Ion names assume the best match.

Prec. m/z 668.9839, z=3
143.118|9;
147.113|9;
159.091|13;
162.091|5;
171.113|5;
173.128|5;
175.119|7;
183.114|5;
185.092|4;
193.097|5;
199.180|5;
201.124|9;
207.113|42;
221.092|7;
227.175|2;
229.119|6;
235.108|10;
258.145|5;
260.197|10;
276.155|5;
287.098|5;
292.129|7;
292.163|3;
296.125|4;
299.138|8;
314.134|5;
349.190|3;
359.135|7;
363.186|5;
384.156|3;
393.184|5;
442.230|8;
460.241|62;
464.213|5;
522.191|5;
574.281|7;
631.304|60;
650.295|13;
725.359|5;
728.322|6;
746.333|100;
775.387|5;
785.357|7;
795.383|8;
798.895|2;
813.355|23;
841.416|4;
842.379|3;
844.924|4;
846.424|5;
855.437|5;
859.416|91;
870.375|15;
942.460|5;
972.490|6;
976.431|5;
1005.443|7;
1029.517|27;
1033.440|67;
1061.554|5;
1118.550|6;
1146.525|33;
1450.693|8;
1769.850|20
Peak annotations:
int. GI-CO: 143.118
y1: 147.113
imm(W): 159.091
int. GI: 171.113
int. PS: 185.092
int. YG-CO: 193.097
int. IL-CO: 199.180
int. LD-CO: 201.124
int. YG: 221.092
int. IL: 227.175
int. LD: 229.119
y2-H2O: 258.145
y2: 276.155
int. DGN: 287.098
b2: 292.163
int. PSE-H2O: 296.125
int. PSE: 314.134
b3: 349.190
int. GDW: 359.135
y3: 363.186
int. YYG: 384.156
y4-H2O: 442.230
y4: 460.241
b4: 464.213
y5: 574.281
y6: 631.304
b5: 650.295
y7-H2O: 728.322
y7: 746.333
a6: 785.357
b6: 813.355
y8-H2O: 841.416
y8-NH3: 842.379
y8: 859.416
y9: 972.490
b7: 976.431
a8: 1005.443
y10: 1029.517
b8: 1033.440
b9: 1146.525
First choice: YKGDWYYGILDGNPSEK, probability 99%
PTMs: none | Bond coverage: 15 of 16 | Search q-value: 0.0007 | Source protein: MARVEL domain-containing protein (SMACR_07171, A0A8S8ZM07) | Observed mass: 2003.930 Da | Stretches of unproven order: Y1-K2

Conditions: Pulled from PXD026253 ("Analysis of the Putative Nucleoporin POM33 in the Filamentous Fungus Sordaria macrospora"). The sample comes from Sordaria macrospora. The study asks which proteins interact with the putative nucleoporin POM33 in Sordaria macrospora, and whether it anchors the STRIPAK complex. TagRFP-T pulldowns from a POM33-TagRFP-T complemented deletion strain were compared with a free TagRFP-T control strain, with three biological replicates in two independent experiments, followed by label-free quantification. Recorded for this sample: material: mycelium; medium: biomalt maize medium (BMM), liquid; time: 3 days growth; extract: anti-TagRFP-T pulldown, in-gel tryptic digest. Digestion was done with trypsin. Data acquired on Q Exactive HF. Fragment m/z values are singly charged equivalents where a charge could be assigned, and as recorded otherwise.